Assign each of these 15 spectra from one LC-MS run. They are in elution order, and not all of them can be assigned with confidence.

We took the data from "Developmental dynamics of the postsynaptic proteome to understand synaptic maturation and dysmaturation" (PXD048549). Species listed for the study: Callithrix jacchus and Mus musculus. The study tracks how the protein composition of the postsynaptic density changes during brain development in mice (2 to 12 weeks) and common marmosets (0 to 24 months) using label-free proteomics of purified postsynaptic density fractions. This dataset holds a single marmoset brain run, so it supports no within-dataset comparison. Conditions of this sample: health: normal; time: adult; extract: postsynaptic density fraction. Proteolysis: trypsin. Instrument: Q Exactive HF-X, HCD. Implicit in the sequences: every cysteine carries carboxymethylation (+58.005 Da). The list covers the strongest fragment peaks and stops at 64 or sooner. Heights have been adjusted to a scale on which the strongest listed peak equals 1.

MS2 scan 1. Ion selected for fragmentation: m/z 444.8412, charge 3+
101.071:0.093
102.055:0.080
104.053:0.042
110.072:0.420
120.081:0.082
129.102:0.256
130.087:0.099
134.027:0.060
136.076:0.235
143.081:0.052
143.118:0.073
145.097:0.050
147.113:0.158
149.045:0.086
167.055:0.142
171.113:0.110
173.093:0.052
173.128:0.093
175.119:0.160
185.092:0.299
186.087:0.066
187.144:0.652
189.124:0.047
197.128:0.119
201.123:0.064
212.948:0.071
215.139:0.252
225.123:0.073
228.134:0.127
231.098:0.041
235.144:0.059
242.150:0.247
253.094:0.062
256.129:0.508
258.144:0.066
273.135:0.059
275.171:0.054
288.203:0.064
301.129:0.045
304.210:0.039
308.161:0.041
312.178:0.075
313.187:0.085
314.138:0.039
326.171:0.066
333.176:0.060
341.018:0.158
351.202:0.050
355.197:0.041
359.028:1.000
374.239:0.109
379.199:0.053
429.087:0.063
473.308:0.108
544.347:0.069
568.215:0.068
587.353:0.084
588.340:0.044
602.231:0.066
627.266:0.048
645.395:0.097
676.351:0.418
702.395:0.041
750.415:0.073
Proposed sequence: HDWEYCEHR [90%]
Fragment annotation: 175.119 [y1]; 312.178 [y2]; 602.231 [y4]; 253.094 [b2]; 568.215 [b4]; 102.055 [Imm-E]; 110.072 [Imm-H]; 136.076 [Imm-Y]

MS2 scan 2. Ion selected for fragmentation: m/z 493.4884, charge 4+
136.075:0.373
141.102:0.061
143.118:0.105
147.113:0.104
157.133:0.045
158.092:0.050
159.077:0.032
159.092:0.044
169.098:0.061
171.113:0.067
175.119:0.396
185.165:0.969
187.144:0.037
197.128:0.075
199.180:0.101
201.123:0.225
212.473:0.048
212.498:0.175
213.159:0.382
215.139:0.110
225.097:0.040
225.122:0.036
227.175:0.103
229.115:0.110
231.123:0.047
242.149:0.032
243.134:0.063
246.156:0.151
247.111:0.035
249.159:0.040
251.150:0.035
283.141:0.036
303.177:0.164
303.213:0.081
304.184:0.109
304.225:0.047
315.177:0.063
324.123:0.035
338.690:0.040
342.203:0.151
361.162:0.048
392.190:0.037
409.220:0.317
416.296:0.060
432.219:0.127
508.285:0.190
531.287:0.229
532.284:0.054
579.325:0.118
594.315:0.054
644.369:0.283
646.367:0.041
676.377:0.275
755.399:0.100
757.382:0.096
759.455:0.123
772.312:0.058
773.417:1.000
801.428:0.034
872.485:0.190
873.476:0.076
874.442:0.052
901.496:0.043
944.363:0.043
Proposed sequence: KHNNCMASHLTPAVYAR [90%]
Fragment annotation: 175.119 [y1]; 246.156 [y2]; 409.220 [y3]; 508.285 [y4]; 579.325 [y5]; 676.377 [y6]; 338.690 [y6++]; 944.363 [b8]; 158.092 [y1-NH3]; 392.190 [y3-NH3]; 873.476 [y8-NH3]; 136.075 [Imm-Y]
Apparently also in the isolation window: IVELVEQR (2+), giving 213.159 [b2]; 303.177 [y2]; 342.203 [b3]; 432.219 [y3]; 531.287 [y4]; 644.369 [y5]; 773.417 [y6]; 872.485 [y7]

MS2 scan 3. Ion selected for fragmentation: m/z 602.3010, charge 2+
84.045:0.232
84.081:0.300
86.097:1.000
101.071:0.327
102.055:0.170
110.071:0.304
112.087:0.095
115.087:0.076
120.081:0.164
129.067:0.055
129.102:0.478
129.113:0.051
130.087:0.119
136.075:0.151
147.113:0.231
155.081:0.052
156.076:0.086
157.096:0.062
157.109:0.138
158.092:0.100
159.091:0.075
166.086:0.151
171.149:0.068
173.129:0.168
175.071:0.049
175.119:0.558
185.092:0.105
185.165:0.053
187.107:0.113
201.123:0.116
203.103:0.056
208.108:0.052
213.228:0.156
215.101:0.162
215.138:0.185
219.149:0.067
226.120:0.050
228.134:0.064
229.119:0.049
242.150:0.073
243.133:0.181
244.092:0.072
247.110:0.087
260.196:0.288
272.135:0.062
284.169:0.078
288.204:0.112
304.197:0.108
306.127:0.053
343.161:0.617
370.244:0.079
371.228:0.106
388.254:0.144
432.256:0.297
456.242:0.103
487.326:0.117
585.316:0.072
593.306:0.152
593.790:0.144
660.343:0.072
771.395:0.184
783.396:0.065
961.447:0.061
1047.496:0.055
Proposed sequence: RPECFGPALR [90%]
Fragment annotation: 175.119 [y1]; 288.204 [y2]; 1047.496 [y9]; 157.109 [y1-H2O]; 158.092 [y1-NH3]; 129.113 [a1]; 593.306 [prec-H2O++]; 593.790 [prec-NH3++]; 226.120 [int GPA]; 84.045 [Imm-E-H2O]; 86.097 [Imm-L/I]; 102.055 [Imm-E]; 112.087 [Imm-R-NH3]; 120.081 [Imm-F]

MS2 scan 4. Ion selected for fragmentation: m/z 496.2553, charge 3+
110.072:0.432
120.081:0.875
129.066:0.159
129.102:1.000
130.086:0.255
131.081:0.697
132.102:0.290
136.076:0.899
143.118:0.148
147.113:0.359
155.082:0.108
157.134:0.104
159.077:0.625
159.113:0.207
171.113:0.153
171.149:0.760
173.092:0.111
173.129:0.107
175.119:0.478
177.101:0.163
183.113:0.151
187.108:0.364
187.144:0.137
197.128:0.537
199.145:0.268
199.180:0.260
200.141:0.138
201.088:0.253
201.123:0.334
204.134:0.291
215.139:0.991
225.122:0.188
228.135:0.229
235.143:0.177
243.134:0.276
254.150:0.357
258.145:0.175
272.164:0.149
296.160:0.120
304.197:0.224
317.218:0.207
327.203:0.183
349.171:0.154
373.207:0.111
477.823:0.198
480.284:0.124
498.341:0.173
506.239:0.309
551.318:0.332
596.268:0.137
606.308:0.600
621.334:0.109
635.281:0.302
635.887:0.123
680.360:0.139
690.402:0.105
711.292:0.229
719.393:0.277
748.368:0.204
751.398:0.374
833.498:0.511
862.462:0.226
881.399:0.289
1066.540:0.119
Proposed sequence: SAVYGFGDQSSLKK [90%]
Fragment annotation: 147.113 [y1]; 862.462 [y8]; 1066.540 [y10]; 159.077 [b2]; 258.145 [b3]; 129.102 [y1-H2O]; 130.086 [y1-NH3]; 606.308 [y11-H2O++]; 131.081 [a2]; 120.081 [Imm-F]; 136.076 [Imm-Y]

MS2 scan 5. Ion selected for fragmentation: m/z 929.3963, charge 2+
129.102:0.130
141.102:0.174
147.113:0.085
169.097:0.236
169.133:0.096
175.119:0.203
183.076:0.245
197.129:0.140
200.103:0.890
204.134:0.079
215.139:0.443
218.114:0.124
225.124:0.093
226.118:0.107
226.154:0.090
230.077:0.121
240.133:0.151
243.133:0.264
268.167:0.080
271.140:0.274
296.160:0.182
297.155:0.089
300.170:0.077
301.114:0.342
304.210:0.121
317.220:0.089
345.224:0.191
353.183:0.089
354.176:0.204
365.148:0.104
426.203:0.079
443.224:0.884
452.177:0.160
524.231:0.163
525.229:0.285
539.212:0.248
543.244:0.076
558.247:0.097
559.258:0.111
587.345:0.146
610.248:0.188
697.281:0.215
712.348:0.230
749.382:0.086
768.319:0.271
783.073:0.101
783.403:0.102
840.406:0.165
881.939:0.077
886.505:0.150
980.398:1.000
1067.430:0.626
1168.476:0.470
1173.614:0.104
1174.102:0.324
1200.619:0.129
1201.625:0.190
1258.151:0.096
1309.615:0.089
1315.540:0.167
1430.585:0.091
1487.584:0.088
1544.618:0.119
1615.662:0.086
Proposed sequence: ELAGGDFTSPDASASSCGK [99%]
Fragment annotation: 147.113 [y1]; 204.134 [y2]; 365.148 [y3]; 452.177 [y4]; 539.212 [y5]; 610.248 [y6]; 697.281 [y7]; 768.319 [y8]; 980.398 [y10]; 1067.430 [y11]; 1168.476 [y12]; 1315.540 [y13]; 1430.585 [y14]; 1487.584 [y15]; 1544.618 [y16]; 1615.662 [y17]; 243.133 [b2]; 543.244 [b6]; 129.102 [y1-H2O]; 225.124 [b2-H2O]; 296.160 [b3-H2O]; 353.183 [b4-H2O]; 525.229 [b6-H2O]; 215.139 [a2]; 230.077 [int GGD]; 301.114 [int AGGD]

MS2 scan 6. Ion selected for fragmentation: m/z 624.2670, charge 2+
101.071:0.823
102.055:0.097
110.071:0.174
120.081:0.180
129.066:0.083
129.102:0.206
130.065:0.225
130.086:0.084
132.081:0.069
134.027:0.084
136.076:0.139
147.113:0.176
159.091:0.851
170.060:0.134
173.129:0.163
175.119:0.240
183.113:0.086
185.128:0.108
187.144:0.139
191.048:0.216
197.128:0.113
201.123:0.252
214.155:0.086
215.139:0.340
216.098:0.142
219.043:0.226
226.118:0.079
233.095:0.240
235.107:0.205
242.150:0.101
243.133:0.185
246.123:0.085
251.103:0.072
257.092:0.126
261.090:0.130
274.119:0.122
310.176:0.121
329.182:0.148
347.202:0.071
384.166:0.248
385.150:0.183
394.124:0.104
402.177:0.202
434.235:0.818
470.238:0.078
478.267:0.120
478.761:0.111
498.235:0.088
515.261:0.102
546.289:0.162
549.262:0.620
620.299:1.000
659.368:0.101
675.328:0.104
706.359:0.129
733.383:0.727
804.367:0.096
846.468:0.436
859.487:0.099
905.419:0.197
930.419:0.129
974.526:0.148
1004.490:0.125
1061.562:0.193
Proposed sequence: GCVDDSGFVYK [90%]
Fragment annotation: 147.113 [y1]; 310.176 [y2]; 930.419 [y8]; 219.043 [b2]; 129.102 [y1-H2O]; 130.086 [y1-NH3]; 191.048 [a2]; 120.081 [Imm-F]; 136.076 [Imm-Y]

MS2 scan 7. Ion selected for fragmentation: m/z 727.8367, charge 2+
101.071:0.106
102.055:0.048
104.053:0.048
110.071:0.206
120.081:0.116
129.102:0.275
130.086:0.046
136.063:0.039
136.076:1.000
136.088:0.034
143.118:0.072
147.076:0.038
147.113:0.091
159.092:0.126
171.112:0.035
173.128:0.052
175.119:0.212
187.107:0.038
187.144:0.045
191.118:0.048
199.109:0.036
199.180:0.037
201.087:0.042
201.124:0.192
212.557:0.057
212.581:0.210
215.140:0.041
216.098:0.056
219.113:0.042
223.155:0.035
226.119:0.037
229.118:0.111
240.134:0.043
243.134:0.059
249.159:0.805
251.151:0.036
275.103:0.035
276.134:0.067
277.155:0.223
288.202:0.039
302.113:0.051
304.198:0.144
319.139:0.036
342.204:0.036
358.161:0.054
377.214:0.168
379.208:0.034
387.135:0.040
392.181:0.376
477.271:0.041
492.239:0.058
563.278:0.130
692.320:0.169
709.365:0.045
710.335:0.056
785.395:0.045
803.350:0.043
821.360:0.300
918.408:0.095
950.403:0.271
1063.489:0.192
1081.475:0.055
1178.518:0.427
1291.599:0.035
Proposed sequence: YLDLEEEADTTR [99%]
Fragment annotation: 175.119 [y1]; 377.214 [y3]; 492.239 [y4]; 563.278 [y5]; 692.320 [y6]; 821.360 [y7]; 950.403 [y8]; 1063.489 [y9]; 1178.518 [y10]; 1291.599 [y11]; 277.155 [b2]; 392.181 [b3]; 803.350 [y7-H2O]; 249.159 [a2]; 201.087 [int EA]; 201.124 [int LD-CO]; 215.140 [int LE-CO]; 229.118 [int LD]; 243.134 [int LE]; 342.204 [int LDL]; 358.161 [int DLE]; 102.055 [Imm-E]; 136.076 [Imm-Y]

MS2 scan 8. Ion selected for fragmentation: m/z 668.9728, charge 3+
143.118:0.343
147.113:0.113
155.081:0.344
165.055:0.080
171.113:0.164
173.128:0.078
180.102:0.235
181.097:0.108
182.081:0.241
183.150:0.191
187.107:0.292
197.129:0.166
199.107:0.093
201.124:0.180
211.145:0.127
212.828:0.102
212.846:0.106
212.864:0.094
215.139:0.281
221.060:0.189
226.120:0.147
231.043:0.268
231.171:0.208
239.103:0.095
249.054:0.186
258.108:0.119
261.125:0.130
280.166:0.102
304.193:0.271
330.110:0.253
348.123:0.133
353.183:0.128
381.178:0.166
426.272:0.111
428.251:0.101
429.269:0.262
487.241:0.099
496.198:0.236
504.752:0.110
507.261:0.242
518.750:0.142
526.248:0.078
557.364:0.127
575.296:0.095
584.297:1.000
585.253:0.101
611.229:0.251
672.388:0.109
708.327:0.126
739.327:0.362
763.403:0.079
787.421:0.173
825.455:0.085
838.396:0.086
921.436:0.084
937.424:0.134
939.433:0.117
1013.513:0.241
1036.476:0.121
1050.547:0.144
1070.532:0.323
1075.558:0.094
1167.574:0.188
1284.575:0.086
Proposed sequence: CSVYPLTFDKNENM[Oxidation]AAK [90%]
Fragment annotation: 147.113 [y1]; 1036.476 [y9]; 249.054 [b2]; 348.123 [b3]; 201.124 [y2-NH3]; 231.043 [b2-H2O]; 330.110 [b3-H2O]; 221.060 [a2]

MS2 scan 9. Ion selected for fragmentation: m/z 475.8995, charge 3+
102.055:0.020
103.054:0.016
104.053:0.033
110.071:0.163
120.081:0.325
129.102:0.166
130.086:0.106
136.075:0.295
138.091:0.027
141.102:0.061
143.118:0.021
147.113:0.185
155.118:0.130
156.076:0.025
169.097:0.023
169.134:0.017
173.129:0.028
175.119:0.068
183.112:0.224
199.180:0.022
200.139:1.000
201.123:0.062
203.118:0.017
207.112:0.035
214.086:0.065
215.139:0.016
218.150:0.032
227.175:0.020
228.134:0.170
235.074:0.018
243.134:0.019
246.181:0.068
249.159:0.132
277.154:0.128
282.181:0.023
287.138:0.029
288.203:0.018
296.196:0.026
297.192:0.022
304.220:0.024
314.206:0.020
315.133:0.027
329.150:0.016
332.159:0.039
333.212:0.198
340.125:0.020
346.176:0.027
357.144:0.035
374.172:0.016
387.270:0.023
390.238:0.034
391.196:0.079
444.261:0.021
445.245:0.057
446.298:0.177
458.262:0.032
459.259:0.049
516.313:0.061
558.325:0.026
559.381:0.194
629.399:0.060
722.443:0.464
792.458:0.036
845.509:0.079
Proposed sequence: FM[Oxidation]SDHYLEVLR [99%]
Fragment annotation: 175.119 [y1]; 288.203 [y2]; 387.270 [y3]; 516.313 [y4]; 629.399 [y5]; 792.458 [y6]; 102.055 [Imm-E]; 104.053 [Imm-M]; 110.071 [Imm-H]; 120.081 [Imm-F]; 136.075 [Imm-Y]
Apparently also in the isolation window: NLYIISVK (2+), giving 147.113 [y1]; 228.134 [b2]; 246.181 [y2]; 333.212 [y3]; 391.196 [b3]; 446.298 [y4]; 559.381 [y5]; 722.443 [y6]

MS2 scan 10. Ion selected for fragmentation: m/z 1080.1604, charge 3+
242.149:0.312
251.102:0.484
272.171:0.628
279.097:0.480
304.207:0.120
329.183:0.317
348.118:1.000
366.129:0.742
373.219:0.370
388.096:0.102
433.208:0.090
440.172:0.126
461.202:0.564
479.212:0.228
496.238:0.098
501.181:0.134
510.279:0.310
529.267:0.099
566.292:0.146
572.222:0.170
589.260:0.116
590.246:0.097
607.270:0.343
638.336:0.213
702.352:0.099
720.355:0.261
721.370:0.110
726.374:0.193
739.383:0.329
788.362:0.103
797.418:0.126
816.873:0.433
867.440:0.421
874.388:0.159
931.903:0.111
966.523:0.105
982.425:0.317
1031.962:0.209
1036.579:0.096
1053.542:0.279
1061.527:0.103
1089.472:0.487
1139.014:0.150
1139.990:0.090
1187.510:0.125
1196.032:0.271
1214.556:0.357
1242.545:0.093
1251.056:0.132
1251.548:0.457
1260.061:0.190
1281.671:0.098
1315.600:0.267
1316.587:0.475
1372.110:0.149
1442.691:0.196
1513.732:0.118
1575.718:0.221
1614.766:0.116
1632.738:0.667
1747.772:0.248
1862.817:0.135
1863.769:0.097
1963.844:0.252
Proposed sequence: DYSLQIQNVDVTDDGPYTCSVQTQHTPR [99%]
Fragment annotation: 272.171 [y2]; 373.219 [y3]; 510.279 [y4]; 638.336 [y5]; 739.383 [y6]; 867.440 [y7]; 1053.542 [y9]; 1214.556 [y10]; 1315.600 [y11]; 1575.718 [y13]; 788.362 [y13++]; 1632.738 [y14]; 816.873 [y14++]; 1747.772 [y15]; 874.388 [y15++]; 931.903 [y16++]; 1963.844 [y17]; 982.425 [y17++]; 1031.962 [y18++]; 1089.472 [y19++]; 1139.014 [y20++]; 1196.032 [y21++]; 1260.061 [y22++]; 1316.587 [y23++]; 279.097 [b2]; 366.129 [b3]; 479.212 [b4]; 607.270 [b5]; 720.355 [b6]; 1061.527 [b9]; 721.370 [y6-H2O]; 1187.510 [y21-NH3++]; 1251.056 [y22-H2O++]; 1251.548 [y22-NH3++]; 1372.110 [y24-NH3++]; 348.118 [b3-H2O]; 461.202 [b4-H2O]; 589.260 [b5-H2O]; 590.246 [b5-NH3]; 702.352 [b6-H2O]; 251.102 [a2]; 242.149 [int LQ]; 329.183 [int SLQ]

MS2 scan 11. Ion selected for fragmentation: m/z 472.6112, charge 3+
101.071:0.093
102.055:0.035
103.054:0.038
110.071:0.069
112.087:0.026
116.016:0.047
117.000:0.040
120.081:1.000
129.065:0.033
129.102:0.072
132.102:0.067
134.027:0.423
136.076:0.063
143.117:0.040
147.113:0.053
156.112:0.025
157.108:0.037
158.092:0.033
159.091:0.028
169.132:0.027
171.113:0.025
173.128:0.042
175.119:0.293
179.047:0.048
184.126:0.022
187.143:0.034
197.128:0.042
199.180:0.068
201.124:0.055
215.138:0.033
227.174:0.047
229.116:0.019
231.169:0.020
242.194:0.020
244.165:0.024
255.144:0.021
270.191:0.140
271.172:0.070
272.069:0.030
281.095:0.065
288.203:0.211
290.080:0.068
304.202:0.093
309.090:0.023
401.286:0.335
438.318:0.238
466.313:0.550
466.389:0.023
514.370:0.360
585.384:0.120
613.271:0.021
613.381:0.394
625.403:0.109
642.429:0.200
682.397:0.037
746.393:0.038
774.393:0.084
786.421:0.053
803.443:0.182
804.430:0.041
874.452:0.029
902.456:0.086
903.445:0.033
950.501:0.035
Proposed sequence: RLPVFCQLILR [99%]
Fragment annotation: 175.119 [y1]; 288.203 [y2]; 401.286 [y3]; 514.370 [y4]; 642.429 [y5]; 803.443 [y6]; 270.191 [b2]; 184.126 [b3++]; 466.313 [b4]; 613.381 [b5]; 774.393 [b6]; 902.456 [b7]; 157.108 [y1-H2O]; 158.092 [y1-NH3]; 625.403 [y5-NH3]; 786.421 [y6-NH3]; 438.318 [a4]; 585.384 [a5]; 169.132 [int PV-CO]; 197.128 [int PV]; 199.180 [int LI-CO]; 227.174 [int LI]; 281.095 [int FC-CO]; 290.080 [int CQ]; 309.090 [int FC]; 101.071 [Imm-Q]; 112.087 [Imm-R-NH3]; 120.081 [Imm-F]

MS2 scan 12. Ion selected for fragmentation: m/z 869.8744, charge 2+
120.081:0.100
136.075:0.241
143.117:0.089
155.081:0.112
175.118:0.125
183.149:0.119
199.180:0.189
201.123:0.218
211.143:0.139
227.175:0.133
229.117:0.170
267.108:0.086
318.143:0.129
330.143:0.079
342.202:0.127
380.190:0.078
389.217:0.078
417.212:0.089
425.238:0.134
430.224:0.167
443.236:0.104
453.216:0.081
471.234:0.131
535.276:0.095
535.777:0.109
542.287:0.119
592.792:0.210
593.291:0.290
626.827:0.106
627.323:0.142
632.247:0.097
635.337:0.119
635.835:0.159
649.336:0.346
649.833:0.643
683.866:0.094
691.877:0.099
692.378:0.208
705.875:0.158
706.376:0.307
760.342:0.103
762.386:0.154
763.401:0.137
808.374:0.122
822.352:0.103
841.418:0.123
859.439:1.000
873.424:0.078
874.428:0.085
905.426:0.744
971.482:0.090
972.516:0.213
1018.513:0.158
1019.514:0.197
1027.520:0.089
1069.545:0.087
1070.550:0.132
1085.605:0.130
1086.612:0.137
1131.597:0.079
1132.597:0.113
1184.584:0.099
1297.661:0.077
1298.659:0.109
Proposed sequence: CSNDSFSVIADYFGR [60%]
Fragment annotation: 175.118 [y1]; 841.418 [y7]; 1027.520 [y9]; 120.081 [Imm-F]; 136.075 [Imm-Y]

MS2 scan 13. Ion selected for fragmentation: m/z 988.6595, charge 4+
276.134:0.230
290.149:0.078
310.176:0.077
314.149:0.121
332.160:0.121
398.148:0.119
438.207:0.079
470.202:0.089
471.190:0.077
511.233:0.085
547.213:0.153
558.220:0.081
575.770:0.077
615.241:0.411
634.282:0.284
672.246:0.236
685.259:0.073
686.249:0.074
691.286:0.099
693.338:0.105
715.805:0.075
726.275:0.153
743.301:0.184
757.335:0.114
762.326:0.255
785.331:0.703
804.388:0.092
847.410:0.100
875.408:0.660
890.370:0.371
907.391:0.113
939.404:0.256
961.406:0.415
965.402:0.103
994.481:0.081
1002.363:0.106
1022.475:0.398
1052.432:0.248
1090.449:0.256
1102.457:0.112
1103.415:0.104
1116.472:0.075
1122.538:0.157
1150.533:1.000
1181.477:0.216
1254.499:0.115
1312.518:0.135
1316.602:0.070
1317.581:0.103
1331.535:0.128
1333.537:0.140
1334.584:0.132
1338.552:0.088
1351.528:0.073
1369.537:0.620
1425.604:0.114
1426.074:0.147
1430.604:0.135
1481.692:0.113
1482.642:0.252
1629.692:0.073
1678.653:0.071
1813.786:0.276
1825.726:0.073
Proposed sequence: VHCLCLPGYGGDLCDVGLHFCSPGWEAFQGSCYK [99%]
Fragment annotation: 310.176 [y2]; 471.190 [y3]; 558.220 [y4]; 615.241 [y5]; 743.301 [y6]; 890.370 [y7]; 961.406 [y8]; 1090.449 [y9]; 1333.537 [y11]; 1430.604 [y12]; 715.805 [y12++]; 1678.653 [y14]; 1825.726 [y15]; 1116.472 [y19++]; 1254.499 [y21++]; 398.148 [b3]; 511.233 [b4]; 672.246 [b5]; 785.331 [b6]; 939.404 [b8]; 470.202 [b8++]; 1102.457 [b9]; 1331.535 [b12]; 1338.552 [b24++]; 726.275 [y6-NH3]; 757.335 [a6]; 547.213 [int PGYGGD]

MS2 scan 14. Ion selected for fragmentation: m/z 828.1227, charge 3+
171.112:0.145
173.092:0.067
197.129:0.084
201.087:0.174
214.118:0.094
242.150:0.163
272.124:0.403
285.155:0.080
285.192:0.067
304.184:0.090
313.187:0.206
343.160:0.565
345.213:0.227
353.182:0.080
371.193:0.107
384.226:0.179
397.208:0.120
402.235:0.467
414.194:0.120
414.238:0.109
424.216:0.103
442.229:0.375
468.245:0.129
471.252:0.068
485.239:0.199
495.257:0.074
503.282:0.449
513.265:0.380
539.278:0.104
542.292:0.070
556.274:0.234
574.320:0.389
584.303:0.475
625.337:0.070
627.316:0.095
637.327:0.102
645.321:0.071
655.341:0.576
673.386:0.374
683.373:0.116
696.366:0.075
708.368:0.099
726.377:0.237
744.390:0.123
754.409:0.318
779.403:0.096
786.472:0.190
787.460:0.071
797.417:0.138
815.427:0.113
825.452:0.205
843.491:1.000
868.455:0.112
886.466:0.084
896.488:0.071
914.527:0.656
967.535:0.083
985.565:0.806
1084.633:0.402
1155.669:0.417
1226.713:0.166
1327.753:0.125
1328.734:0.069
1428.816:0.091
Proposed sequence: AAEAVAAAVATGATTAAVAAGIVATGPTK [99%]
Fragment annotation: 345.213 [y3]; 402.235 [y4]; 503.282 [y5]; 574.320 [y6]; 673.386 [y7]; 786.472 [y8]; 843.491 [y9]; 914.527 [y10]; 985.565 [y11]; 1084.633 [y12]; 1155.669 [y13]; 1226.713 [y14]; 1327.753 [y15]; 1428.816 [y16]; 272.124 [b3]; 343.160 [b4]; 442.229 [b5]; 513.265 [b6]; 584.303 [b7]; 655.341 [b8]; 754.409 [b9]; 825.452 [b10]; 384.226 [y4-H2O]; 424.216 [b5-H2O]; 495.257 [b6-H2O]; 637.327 [b8-H2O]; 171.112 [int AV]; 173.092 [int AT]; 201.087 [int AE]; 214.118 [int AAA]; 242.150 [int AVA]; 313.187 [int AVAA]; 371.193 [int AEAV]

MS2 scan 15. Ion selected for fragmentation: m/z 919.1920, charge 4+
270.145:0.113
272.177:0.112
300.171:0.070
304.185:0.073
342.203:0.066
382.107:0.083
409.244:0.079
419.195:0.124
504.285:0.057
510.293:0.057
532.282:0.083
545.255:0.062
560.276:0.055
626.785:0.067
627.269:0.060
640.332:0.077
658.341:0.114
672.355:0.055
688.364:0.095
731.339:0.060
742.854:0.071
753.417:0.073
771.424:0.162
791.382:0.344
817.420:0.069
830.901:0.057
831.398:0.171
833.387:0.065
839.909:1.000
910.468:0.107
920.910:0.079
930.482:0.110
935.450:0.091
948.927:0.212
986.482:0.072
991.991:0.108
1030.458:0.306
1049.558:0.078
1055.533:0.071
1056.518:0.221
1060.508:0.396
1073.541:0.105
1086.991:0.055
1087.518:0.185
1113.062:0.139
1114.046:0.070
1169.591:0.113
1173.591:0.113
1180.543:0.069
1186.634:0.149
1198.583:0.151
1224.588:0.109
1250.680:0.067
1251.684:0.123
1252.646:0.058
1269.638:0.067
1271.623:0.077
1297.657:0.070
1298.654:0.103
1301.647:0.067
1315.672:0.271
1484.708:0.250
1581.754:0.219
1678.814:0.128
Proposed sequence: VSTIEQLSTNLEWLYGCPPPYHTFEEATYVK [99%]
Fragment annotation: 409.244 [y3]; 510.293 [y4]; 986.482 [y8]; 1087.518 [y9]; 1224.588 [y10]; 1484.708 [y12]; 742.854 [y12++]; 1581.754 [y13]; 791.382 [y13++]; 1678.814 [y14]; 839.909 [y14++]; 560.276 [y14+++]; 948.927 [y16++]; 1030.458 [y17++]; 1086.991 [y18++]; 658.341 [b6]; 771.424 [b7]; 1073.541 [b10]; 1186.634 [b11]; 1315.672 [b12]; 830.901 [y14-H2O++]; 831.398 [y14-NH3++]; 270.145 [b3-H2O]; 640.332 [b6-H2O]; 753.417 [b7-H2O]; 1055.533 [b10-H2O]; 1056.518 [b10-NH3]; 1169.591 [b11-NH3]; 1297.657 [b12-H2O]; 1298.654 [b12-NH3]; 272.177 [int WL-CO]; 300.171 [int WL]; 382.107 [int YGC]